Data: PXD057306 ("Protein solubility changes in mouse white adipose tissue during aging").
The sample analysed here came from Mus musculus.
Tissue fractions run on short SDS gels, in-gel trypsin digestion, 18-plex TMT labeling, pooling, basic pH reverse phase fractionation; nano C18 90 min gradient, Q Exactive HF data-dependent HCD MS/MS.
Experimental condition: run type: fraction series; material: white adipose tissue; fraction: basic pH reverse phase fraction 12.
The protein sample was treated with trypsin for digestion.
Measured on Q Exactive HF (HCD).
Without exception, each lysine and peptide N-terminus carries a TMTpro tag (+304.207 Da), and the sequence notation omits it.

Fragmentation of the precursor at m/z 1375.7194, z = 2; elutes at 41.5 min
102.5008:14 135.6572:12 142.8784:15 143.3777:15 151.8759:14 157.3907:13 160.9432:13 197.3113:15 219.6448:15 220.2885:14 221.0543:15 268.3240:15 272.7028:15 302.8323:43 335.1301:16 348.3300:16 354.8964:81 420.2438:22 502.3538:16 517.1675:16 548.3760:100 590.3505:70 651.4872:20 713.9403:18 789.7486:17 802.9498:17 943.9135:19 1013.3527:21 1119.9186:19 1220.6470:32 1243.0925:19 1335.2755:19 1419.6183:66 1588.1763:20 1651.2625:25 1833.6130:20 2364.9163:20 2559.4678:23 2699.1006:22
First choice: DVAPPM[Oxidation]EEEIVPGNDTTSPK (uncertain)
What each peak is:
y2	548.3760
b3	590.3505
y9	1220.6470
b1	420.2438